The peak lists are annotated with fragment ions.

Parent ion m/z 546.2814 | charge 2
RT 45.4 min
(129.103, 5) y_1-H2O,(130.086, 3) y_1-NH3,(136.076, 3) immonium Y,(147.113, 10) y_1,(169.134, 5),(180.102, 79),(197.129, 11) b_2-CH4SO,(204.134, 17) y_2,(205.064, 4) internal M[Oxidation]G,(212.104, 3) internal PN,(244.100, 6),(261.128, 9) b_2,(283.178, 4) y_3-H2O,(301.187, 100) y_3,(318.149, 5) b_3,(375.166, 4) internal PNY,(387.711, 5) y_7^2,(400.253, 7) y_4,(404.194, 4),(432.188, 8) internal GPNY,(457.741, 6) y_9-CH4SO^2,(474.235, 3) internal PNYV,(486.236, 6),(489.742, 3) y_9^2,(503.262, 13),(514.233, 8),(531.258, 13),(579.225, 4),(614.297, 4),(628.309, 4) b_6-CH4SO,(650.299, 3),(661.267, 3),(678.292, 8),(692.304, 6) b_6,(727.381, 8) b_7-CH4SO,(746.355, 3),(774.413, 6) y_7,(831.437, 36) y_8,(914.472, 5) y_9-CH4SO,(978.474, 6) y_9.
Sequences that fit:
* IM[Oxidation]GPNYVPGK [99%]
Modified residues: oxidation on M2
Elemental formula: C49H78N12O14S
Calculated monoisotopic mass: 1090.5481 Da
Mass error: +0.1 ppm
Matched intensity: 64%
Neutral mass: 1090.548 Da
Residues whose order the peaks leave open: P4-Y6

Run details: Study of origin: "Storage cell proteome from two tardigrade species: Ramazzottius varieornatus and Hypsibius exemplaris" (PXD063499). The study covers Ramazzottius varieornatus and Hypsibius exemplaris. Conditions of this sample: material: storage cells; treatment: starved 48 h. The enzyme used for digestion was trypsin. Run on Orbitrap Exploris 480, fragmented with HCD.